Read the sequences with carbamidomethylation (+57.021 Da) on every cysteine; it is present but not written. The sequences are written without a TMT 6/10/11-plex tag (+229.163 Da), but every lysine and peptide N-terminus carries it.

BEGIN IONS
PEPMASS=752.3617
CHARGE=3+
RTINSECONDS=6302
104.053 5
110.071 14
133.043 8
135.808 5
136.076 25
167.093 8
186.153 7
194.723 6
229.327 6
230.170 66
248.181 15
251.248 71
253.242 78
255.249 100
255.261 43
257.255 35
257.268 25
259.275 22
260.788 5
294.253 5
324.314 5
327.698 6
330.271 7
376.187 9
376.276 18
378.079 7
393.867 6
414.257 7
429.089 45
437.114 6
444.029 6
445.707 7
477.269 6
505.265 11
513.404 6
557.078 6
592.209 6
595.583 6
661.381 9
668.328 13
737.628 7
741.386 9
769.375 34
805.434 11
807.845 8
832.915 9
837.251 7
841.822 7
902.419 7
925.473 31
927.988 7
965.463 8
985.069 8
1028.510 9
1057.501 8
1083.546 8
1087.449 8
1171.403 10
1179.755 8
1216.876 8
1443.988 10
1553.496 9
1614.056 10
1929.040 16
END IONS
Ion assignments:
  230.170 cleaved tag
  769.375 b(5)
  925.473 b(7)
  136.076 imm. Y
  376.276 y(1)
  668.328 b(4)
  505.265 b(3)
  805.434 y(6)
  661.381 y(4)
  133.043 imm. C(cam)
  965.463 y(7)
  477.269 a(3)
  104.053 imm. M
Possible identities:
1. SGMYTVGMAYCGSGNNK (very high, 99%)
PTMs: only the fixed ones
Calculated mass: 2254.0586 Da
Precursor error: +2.1 ppm
Explained intensity: 25%
Protein match: 26S proteasome non-ATPase regulatory subunit 1 (A0A3Q2E1T3)
Residues: 582-598
Organism: Cyprinodon variegatus
Observed mass: 2254.063 Da
Order not shown by the fragments: S1-M3, V6-G7, M8-Y10, G12-S13, G14-N16

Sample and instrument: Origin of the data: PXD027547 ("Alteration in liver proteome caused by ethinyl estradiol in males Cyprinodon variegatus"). Sample organism: Cyprinodon variegatus. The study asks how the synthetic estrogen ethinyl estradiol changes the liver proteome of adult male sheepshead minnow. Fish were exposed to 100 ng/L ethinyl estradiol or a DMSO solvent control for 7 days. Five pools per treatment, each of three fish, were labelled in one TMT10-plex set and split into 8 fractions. The proteins were cleaved with trypsin. The data come from LTQ Orbitrap Elite.